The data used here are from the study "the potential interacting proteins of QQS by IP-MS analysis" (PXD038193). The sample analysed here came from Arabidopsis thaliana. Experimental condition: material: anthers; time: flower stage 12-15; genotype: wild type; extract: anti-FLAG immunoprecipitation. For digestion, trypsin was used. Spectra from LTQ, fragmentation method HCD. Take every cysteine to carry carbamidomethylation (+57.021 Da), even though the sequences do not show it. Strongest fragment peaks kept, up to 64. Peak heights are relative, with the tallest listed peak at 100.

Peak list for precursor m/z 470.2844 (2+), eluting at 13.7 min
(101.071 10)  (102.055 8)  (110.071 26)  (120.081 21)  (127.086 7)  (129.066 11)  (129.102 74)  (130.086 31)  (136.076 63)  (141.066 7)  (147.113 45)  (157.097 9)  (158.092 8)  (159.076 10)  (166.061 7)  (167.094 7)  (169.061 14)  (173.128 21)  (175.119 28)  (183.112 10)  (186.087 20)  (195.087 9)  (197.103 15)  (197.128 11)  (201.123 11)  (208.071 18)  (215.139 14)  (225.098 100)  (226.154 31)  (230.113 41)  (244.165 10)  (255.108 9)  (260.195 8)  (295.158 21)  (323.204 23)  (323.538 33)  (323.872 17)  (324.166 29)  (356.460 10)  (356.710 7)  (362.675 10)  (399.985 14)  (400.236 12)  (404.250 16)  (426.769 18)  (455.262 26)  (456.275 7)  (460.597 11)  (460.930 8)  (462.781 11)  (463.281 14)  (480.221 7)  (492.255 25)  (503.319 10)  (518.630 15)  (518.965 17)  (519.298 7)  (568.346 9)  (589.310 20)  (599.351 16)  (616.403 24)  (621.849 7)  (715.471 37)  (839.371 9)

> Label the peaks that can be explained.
{"y1": 147.11, "y2": 260.20, "y4": 404.25, "y5": 503.32, "y6": 616.40, "y7": 715.47, "y8(2+)": 426.77, "b2": 225.10, "b3": 324.17, "y1-H2O": 129.10, "y1-NH3": 130.09, "a2": 197.10, "H immonium": 110.07}

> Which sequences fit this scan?
SHVLVSGIK (prob. 0.99)

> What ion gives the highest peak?
At m/z 225.098: b2, corresponding to the first 2 residues (SH), charge 1+.

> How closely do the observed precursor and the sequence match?
The theoretical m/z is 470.2847, which gives an error of -0.7 ppm.